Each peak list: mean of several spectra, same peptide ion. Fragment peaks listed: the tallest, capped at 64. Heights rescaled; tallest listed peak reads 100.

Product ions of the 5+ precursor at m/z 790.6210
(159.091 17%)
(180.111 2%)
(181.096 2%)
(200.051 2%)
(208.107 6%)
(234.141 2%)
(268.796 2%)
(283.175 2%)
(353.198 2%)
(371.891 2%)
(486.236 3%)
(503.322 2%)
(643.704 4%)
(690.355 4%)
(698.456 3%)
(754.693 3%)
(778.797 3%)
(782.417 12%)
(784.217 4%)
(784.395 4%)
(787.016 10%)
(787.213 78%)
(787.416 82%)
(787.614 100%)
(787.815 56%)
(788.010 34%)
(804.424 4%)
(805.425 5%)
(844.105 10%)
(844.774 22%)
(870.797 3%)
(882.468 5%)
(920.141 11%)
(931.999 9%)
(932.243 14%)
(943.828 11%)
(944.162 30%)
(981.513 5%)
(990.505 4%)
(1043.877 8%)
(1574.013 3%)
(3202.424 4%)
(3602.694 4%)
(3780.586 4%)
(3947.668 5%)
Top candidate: QPPGKALEWLADIWWDDKKHYNPSLKDRLTISK (60%)
Labelled peaks:
159.091	Imm-W
208.107	b2-H2O
234.141	y2
283.175	internal-PGK
486.236	internal-WLAD
787.016	prec-H2O^5
787.213	prec-NH3^5
787.416	prec-NH3^5 isotope
787.614	prec-NH3^5 2nd isotope
787.815	prec-NH3^5 3rd isotope
804.424	b8-NH3
844.105	y20+++
920.141	y22+++
943.828	y23+++
944.162	y23+++ isotope
981.513	y24+++
990.505	b9-NH3

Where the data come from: MS/MS fragmentation: HCD.